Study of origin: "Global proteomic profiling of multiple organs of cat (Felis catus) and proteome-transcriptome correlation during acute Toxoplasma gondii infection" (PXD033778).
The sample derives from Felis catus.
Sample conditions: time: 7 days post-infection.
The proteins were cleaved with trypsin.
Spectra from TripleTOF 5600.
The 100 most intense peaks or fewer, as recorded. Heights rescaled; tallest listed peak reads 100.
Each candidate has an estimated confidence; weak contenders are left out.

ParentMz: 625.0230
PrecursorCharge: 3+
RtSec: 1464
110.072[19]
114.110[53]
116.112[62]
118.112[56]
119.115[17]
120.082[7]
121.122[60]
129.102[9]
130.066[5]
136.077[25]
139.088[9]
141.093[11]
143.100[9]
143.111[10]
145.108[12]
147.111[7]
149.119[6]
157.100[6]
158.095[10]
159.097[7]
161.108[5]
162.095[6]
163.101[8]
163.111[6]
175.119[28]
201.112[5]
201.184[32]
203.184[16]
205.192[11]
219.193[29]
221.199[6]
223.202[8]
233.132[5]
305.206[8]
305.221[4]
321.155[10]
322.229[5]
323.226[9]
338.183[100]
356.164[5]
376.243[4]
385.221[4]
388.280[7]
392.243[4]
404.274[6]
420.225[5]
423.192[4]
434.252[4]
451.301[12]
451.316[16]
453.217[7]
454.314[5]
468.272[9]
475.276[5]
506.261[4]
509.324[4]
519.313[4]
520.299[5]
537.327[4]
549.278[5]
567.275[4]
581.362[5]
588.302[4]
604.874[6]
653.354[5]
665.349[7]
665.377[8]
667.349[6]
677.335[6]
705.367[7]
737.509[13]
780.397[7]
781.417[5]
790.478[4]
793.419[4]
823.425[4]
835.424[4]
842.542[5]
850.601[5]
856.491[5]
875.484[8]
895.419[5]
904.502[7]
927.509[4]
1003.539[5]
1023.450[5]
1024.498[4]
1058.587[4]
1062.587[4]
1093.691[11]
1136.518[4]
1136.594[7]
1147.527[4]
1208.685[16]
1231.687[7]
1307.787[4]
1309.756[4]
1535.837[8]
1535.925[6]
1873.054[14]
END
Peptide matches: {"(itraq8)-K(itraq8)LGADDVIDYR": "high, 99%"}
Modified residues: an iTRAQ 8-plex tag on the N-terminus and an iTRAQ 8-plex tag on K1; Elemental formula: C69[13C]14H137N21[15N]2O25; Matched intensity: 46%; Backbone bonds with an ion: 10 of 10; From protein: Enoyl reductase (ER) domain-containing protein (RTN4IP1, A0ABI7VVM4); Protein positions: 247-257; Organism: Felis catus; Precursor neutral mass: 1872.047 Da; Residues the ladder does not order: none
Interpreted peaks:
114.110: reporter
116.112: reporter
118.112: reporter
119.115: reporter
121.122: reporter
136.077: immonium Y
158.095: y1-NH3
175.119: y1
321.155: y2-NH3
338.183: y2
453.217: y3
454.314: b3++
549.278: y4-NH3
665.377: y5
737.509: b1
780.397: y6
850.601: b2
895.419: y7
1093.691: b5
1307.787: b7